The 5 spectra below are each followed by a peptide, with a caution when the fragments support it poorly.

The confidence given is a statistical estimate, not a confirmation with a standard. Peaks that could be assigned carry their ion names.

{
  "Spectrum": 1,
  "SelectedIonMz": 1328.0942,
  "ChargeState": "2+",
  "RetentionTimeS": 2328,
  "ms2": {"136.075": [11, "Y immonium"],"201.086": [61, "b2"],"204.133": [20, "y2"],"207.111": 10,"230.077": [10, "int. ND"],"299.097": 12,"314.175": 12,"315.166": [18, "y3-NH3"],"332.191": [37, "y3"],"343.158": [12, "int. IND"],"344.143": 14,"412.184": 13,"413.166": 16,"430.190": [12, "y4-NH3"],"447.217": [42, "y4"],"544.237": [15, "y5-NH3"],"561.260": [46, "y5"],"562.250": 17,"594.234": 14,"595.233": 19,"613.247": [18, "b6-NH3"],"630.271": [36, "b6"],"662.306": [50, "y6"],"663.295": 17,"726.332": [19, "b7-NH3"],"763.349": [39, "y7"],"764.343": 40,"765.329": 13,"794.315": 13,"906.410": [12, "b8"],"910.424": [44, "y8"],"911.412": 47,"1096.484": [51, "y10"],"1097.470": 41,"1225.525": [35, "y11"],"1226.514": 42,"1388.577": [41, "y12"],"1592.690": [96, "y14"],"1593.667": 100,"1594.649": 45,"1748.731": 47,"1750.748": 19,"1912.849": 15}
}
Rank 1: AEINDSLYGVGFYEGEFTTNDQGK picked at isotope +1 - outside chance, 35%; AEINDSLYGVGFYEGEFTTN(deam)DQGK - outside chance, 15%; AEIN(deam)DSLYGVGFYEGEFTTNDQGK - outside chance, 10%
Precursor neutral mass: 2654.174 Da (M+1 peak)

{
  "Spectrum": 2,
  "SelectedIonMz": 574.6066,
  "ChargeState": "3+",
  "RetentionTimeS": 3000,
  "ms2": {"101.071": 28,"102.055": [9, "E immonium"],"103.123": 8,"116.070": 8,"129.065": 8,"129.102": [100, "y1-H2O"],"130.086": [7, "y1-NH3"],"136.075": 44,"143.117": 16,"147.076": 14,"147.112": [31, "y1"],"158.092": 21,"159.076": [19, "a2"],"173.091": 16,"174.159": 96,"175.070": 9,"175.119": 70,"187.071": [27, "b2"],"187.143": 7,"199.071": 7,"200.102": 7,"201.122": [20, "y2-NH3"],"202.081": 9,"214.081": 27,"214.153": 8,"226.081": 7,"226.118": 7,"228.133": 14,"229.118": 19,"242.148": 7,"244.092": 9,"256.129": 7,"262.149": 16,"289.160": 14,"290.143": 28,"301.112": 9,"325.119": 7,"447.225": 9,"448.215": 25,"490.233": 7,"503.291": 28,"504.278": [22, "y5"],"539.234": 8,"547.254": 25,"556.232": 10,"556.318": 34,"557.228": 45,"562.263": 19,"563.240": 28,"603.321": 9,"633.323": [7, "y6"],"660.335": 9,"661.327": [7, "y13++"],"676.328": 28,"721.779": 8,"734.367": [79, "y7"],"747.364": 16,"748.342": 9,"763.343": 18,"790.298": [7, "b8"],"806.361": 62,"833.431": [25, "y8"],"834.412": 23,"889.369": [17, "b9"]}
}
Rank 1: N(deam)AVDAM(ox)GNVVTETNAAK - probable, 95%
Precursor error: +2.4 ppm | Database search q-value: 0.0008 | Source protein: Outer membrane protein U (ompU, P0C6Q6) | Precursor neutral mass: 1720.798 Da | Stretches of unproven order: N1-A2, V3-D4, A5-N8, T13-A16

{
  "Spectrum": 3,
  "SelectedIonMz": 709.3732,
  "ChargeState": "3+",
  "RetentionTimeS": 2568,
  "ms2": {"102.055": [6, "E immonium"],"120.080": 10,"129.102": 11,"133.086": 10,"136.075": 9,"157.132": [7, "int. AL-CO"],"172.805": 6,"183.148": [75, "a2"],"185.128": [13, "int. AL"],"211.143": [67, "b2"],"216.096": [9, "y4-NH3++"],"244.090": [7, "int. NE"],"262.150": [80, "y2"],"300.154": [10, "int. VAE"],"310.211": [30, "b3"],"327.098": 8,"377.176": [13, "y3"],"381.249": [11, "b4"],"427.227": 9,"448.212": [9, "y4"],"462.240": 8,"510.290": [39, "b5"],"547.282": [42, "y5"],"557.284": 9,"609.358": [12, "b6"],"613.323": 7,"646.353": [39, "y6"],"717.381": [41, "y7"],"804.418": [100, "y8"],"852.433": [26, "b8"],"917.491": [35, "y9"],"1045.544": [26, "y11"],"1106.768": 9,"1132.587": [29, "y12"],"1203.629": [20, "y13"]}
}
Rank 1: (+26)-AIVAEVNEAASGALSAVVADSR - probable, 85%
Precursor error: -1.8 ppm | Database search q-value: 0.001 | Source protein: Large ribosomal subunit protein uL10 (rplJ, Q9KV32) | Precursor neutral mass: 2125.098 Da | Stretches of unproven order: A1-I2, N7-E8, G12-A13, S21-R22

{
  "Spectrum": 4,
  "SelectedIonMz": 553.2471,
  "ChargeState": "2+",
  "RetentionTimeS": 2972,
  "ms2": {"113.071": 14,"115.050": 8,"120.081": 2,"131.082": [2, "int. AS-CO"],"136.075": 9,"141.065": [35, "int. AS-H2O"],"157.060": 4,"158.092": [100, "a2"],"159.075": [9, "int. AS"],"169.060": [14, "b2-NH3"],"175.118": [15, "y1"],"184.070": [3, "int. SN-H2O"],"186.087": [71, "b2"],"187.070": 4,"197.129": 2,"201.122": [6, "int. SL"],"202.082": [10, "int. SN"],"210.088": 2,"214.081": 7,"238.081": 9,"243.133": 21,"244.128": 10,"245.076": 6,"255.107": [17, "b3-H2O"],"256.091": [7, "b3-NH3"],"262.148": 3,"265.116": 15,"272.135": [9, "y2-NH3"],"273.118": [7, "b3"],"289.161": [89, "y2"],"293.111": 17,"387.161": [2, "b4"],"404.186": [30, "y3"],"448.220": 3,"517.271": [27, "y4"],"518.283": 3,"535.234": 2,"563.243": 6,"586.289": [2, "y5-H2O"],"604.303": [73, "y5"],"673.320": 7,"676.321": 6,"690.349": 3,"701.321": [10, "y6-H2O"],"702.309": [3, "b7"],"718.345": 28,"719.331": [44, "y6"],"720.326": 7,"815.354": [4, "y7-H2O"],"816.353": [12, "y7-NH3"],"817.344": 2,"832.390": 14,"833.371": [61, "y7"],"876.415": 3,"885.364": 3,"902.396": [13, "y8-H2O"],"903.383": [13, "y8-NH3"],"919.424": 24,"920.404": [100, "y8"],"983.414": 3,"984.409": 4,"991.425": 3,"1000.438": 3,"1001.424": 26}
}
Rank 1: NASNN(deam)SLDNR - uncertain, 60%; NASN(deam)NSLDNR - outside chance, 35%
Source protein: Outer membrane protein U (ompU, P0C6Q6) | Precursor neutral mass: 1104.480 Da

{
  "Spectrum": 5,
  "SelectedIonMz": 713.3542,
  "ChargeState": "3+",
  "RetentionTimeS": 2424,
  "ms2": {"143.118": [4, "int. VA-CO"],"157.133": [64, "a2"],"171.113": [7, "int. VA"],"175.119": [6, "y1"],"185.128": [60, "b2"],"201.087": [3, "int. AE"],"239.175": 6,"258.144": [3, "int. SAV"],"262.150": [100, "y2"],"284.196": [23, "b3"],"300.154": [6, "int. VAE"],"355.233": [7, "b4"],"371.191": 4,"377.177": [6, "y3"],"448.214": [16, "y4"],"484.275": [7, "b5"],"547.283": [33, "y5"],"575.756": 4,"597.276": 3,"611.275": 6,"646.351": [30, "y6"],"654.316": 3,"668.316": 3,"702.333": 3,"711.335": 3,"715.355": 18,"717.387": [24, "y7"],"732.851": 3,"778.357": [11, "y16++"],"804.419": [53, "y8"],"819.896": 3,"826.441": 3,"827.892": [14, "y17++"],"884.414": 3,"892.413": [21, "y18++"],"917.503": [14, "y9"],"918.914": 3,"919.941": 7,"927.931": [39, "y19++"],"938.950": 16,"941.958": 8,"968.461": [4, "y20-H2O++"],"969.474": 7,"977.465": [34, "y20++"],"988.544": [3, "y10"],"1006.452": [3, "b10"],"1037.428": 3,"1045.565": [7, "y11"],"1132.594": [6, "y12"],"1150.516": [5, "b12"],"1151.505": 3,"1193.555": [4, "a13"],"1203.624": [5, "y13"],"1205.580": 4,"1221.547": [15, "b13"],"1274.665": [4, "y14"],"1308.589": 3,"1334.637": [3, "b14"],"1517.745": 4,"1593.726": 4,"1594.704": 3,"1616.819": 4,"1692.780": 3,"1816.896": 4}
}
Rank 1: AIVAEVNEAASGALSAVVADSR and a potassium ion in place of a proton (+37.956 Da), position not fixed by the fragments - probable, 90%
Source protein: Large ribosomal subunit protein uL10 (rplJ, Q9KV32) | Precursor neutral mass: 2137.041 Da

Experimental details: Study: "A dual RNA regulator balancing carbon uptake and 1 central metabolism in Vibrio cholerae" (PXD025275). Organism of origin: Vibrio cholerae O1 biovar El Tor str. N16961. The sample: material: cell lysate immunoprecipitate; genotype: wild type with SPA-tagged vcdP over-expression plasmid; treatment: anti-FLAG pull-down; medium: LB; time: mid-log phase. Protein cleavage by trypsin. The fragmentation method was HCD, and the measurements were made on Q Exactive Plus.